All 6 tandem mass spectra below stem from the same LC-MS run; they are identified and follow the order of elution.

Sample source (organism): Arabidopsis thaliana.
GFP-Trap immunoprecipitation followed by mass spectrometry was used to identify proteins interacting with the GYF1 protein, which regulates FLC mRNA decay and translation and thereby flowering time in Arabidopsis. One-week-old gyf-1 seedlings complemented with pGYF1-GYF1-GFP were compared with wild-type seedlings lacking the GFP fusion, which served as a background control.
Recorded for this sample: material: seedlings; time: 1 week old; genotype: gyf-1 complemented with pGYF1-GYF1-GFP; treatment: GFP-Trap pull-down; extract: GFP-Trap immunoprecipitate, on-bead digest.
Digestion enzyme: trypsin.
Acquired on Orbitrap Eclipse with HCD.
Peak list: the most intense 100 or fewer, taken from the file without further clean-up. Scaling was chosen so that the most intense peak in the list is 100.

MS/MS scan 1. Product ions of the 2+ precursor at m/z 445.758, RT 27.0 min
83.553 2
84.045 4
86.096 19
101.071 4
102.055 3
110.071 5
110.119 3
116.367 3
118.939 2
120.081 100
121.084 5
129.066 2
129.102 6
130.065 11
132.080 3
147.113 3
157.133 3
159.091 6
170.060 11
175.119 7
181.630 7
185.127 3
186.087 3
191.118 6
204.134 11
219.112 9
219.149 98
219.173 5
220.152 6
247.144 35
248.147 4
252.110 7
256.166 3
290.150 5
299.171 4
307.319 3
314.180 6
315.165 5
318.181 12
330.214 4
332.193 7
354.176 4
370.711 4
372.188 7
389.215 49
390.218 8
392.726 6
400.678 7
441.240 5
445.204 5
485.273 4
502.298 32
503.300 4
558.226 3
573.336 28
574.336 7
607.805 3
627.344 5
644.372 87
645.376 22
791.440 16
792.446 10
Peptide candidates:
1. VFAAIGQGK (prob. 99%)
Stretches of unproven order: none
Identified fragments: 84.045 imm(Q-NH3), 86.096 imm(L/I), 101.071 imm(Q), 120.081 imm(F), 121.084 imm(F) 13C, 129.102 y_1-H2O, 147.113 y_1, 157.133 int AI-CO, 185.127 int AI, 186.087 int GQ, 191.118 int FA-CO, 204.134 y_2, 219.112 int FA, 219.149 a_2, 220.152 a_2 13C, 247.144 b_2, 248.147 b_2 13C, 256.166 int AAI, 290.150 int FAA, 299.171 int IGQ, 314.180 y_7-NH3 2+, 315.165 y_3-NH3, 318.181 b_3, 332.193 y_3, 372.188 y_4-NH3, 389.215 b_4, 390.218 b_4 13C, 485.273 y_5-NH3, 502.298 b_5, 503.300 b_5 13C, 573.336 y_6, 574.336 y_6 13C, 627.344 y_7-NH3, 644.372 y_7, 645.376 y_7 13C, 791.440 y_8, 792.446 y_8 13C

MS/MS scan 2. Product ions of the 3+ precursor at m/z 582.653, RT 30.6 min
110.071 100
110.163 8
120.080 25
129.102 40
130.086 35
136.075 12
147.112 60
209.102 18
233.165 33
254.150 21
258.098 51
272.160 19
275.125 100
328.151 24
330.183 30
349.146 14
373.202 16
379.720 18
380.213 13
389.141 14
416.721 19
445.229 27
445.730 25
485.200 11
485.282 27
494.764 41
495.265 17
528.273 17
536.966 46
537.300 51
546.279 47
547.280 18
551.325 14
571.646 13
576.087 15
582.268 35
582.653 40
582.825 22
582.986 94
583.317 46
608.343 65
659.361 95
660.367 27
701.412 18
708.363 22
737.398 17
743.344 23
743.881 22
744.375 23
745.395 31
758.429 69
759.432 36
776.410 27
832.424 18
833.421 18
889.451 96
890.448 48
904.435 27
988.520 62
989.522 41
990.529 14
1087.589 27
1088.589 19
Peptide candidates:
1. HHASILVVGSHGYGAIK (prob. 99%)
Stretches of unproven order: A3-I5, G12-G14
Identified fragments: 110.071 imm(H), 129.102 y_1-H2O, 130.086 y_1-NH3, 136.075 imm(Y), 147.112 y_1, 209.102 int HA, 254.150 int ASI-H2O, 272.160 int ASI, 275.125 b_2, 328.151 b_3-H2O, 330.183 b_6 2+, 373.202 y_7 2+, 379.720 b_7 2+, 416.721 y_8 2+, 445.229 y_9 2+, 445.730 y_9 2+ 13C, 494.764 y_10 2+, 495.265 y_10 2+ 13C, 528.273 b_5-H2O, 536.966 y_16 3+, 537.300 y_16 3+ 13C, 546.279 b_5, 547.280 b_5 13C, 582.653 precursor 3+, 608.343 y_6, 659.361 b_6, 660.367 b_6 13C, 708.363 b_14 2+, 743.881 b_15 2+, 744.375 b_15 2+ 13C, 745.395 y_7, 758.429 b_7, 759.432 b_7 13C, 832.424 y_8, 833.421 y_8 13C, 889.451 y_9, 890.448 y_9 13C, 988.520 y_10, 989.522 y_10 13C, 990.529 y_10 13C2, 1087.589 y_11, 1088.589 y_11 13C

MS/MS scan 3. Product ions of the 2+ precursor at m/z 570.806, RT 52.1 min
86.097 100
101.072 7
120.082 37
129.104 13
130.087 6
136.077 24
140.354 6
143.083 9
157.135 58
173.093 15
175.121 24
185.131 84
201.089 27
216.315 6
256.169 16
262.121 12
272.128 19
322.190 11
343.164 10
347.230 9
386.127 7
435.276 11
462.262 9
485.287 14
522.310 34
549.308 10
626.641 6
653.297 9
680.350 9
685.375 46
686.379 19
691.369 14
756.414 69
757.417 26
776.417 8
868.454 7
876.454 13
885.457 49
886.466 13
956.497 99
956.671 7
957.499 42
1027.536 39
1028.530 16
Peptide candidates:
1. LAAEAYSIFR (prob. 99%)
Stretches of unproven order: none
Identified fragments: 86.097 imm(L/I), 120.082 imm(F), 136.077 imm(Y), 143.083 int AA, 157.135 a_2, 173.093 int AE-CO, 175.121 y_1, 185.131 b_2, 201.089 int AE, 256.169 b_3, 272.128 int AAE, 322.190 y_2, 343.164 int AAEA, 435.276 y_3, 522.310 y_4, 685.375 y_5, 686.379 y_5 13C, 756.414 y_6, 757.417 y_6 13C, 885.457 y_7, 886.466 y_7 13C, 956.497 y_8, 957.499 y_8 13C, 1027.536 y_9, 1028.530 y_9 13C

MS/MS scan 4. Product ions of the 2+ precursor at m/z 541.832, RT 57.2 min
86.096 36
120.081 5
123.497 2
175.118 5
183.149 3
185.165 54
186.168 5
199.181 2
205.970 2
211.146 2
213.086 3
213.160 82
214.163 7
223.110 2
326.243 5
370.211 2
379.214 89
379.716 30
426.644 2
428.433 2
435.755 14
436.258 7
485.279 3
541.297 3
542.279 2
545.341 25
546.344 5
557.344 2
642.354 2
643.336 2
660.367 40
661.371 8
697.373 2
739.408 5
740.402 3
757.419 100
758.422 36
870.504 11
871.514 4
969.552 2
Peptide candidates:
1. LVLPDGSILR (prob. 99%)
Stretches of unproven order: L1-V2, G6-L9
Identified fragments: 86.096 imm(L/I), 175.118 y_1, 183.149 int LP-CO, 185.165 a_2, 186.168 a_2 13C, 211.146 int LP, 213.086 int PD, 213.160 b_2, 214.163 b_2 13C, 326.243 b_3, 370.211 y_7-H2O 2+, 379.214 y_7 2+, 379.716 y_7 2+ 13C, 435.755 y_8 2+, 436.258 y_8 2+ 13C, 545.341 y_5, 546.344 y_5 13C, 642.354 y_6-H2O, 643.336 y_6-NH3, 660.367 y_6, 661.371 y_6 13C, 739.408 y_7-H2O, 757.419 y_7, 758.422 y_7 13C, 870.504 y_8, 871.514 y_8 13C

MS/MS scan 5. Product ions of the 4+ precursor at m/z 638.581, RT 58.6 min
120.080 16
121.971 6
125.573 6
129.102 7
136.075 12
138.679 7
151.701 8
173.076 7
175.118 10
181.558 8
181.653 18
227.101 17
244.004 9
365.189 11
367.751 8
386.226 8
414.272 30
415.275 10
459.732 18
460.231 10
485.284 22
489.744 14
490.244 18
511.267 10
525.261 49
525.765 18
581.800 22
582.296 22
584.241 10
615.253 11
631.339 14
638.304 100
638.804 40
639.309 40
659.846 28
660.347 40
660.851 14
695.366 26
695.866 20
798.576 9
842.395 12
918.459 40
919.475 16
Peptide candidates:
1. LVAYHEAGHALVGALMPEYDPVAK (prob. 90%)
Stretches of unproven order: L1-H9, L15-M16, P17-D20, P21-K24
Identified fragments: 129.102 y_1-H2O, 136.075 imm(Y), 227.101 int PE, 414.272 y_4, 415.275 y_4 13C, 459.732 y_8 2+, 460.231 y_8 2+ 13C, 489.744 b_9 2+, 490.244 b_9 2+ 13C, 525.261 b_10 2+, 525.765 b_10 2+ 13C, 581.800 b_11 2+, 631.339 b_12 2+, 659.846 b_13 2+, 660.347 b_13 2+ 13C, 660.851 b_13 2+ 13C2, 695.366 b_14 2+, 695.866 b_14 2+ 13C, 918.459 y_8

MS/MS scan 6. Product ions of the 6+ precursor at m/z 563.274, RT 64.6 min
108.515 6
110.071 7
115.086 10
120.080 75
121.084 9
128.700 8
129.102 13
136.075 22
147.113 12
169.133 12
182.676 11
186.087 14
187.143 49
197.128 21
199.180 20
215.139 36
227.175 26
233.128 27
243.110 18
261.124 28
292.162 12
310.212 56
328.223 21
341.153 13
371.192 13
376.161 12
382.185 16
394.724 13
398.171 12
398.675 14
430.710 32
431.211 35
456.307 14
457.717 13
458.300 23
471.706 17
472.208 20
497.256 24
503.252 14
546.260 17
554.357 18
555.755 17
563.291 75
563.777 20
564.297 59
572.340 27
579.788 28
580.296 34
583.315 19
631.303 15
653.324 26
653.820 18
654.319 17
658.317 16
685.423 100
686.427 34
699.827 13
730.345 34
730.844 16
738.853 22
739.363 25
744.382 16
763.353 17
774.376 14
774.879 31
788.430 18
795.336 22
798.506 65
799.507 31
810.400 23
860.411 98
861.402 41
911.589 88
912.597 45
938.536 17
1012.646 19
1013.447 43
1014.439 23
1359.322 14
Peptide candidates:
1. SSGHPSQNFAPYIEQLAAGNFGQLPHEGHQR (prob. 90%)
Stretches of unproven order: S1-Q7, Y12-A17, G19-N20, G22-L24, H26-E27, G28-R31
Identified fragments: 110.071 imm(H), 120.080 imm(F), 121.084 imm(F) 13C, 136.075 imm(Y), 243.110 int AGN, 341.153 b_7 2+, 371.192 int IEQ, 376.161 int GNFG, 382.185 y_6 2+, 398.171 b_8 2+, 430.710 y_7 2+, 431.211 y_7 2+ 13C, 471.706 b_9 2+, 472.208 b_9 2+ 13C, 497.256 y_4, 503.252 int PYIE, 555.755 b_11 2+, 579.788 y_10 2+, 631.303 int PYIEQ, 653.324 y_11 2+, 653.820 y_11 2+ 13C, 654.319 y_11 2+ 13C2, 730.345 y_13-NH3 2+, 730.844 y_13-NH3 2+ 13C, 738.853 y_13 2+, 763.353 y_6, 774.376 y_14 2+, 795.336 b_8, 860.411 y_7, 1013.447 b_10